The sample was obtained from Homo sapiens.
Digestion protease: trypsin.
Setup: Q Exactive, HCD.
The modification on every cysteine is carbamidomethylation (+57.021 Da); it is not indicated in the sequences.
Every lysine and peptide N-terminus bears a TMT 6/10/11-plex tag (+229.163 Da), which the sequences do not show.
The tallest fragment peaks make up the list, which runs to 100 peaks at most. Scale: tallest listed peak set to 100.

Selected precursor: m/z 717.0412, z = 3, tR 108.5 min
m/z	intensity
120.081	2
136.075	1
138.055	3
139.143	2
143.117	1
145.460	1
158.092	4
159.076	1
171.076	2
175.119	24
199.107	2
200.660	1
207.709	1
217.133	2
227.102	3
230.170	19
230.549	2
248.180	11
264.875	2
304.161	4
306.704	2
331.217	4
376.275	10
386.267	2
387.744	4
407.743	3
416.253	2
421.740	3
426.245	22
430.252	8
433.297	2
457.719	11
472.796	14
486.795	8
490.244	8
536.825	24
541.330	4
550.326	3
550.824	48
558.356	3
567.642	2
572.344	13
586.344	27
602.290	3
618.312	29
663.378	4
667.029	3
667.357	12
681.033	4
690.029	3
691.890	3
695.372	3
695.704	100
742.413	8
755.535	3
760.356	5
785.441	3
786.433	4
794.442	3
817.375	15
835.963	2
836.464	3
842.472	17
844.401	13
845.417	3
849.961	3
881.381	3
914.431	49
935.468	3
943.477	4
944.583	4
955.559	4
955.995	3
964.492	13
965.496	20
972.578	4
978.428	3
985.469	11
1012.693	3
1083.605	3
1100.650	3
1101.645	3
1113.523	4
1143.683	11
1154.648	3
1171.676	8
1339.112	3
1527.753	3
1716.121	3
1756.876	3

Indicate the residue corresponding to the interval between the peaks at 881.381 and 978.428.
The gap amounts to 97.047; the matching residue is proline (P) at residue mass 97.053.

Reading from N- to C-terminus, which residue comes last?
Residue: arginine (R).

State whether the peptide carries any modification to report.
Yes. Present: oxidation on M16.

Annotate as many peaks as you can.
m/z 175.12: y1 +R
m/z 304.16: y2 +E
m/z 881.38: y8
m/z 978.43: y9 +P
m/z 331.22: b1 +T
m/z 558.36: b3 +AR
m/z 430.25: b6^2 +PFG
m/z 972.58: b7 +I
m/z 486.80: b7^2
m/z 1100.65: b8 +Q
m/z 550.82: b8^2
m/z 1171.68: b9 +A
m/z 586.34: b9^2
m/z 663.38: b11^2 +PG
m/z 691.89: b12^2 +G
m/z 742.41: b13^2 +T
m/z 849.96: b15^2 +SQ
m/z 158.09: y1-17
m/z 602.29: y5-64
m/z 760.36: y7-64
m/z 817.38: y8-64
m/z 914.43: y9-64
m/z 985.47: y10-64
m/z 1113.52: y11-64
m/z 1527.75: y15-64
m/z 541.33: b3-17
m/z 842.47: b6-17
m/z 421.74: b6-17^2
m/z 955.56: b7-17
m/z 1083.61: b8-17
m/z 1154.65: b9-17
m/z 944.58: a7
m/z 1143.68: a9
m/z 695.70: prec-64^3
m/z 120.08: imm. F
m/z 230.17: whole tag
m/z 1101.65: b8 isotope

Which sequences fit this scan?
1) TARPFGIQAPGGTSQM(+15.99)ER: 0.99

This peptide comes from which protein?
Synaptopodin (SYNPO, Q8N3V7), residues 483 to 500.

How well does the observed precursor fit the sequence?
Calc. m/z 717.0389, error +3.2 ppm.

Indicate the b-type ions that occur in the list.
b1, b3, b6, b7, b8, b9, b11, b12, b13 and b15.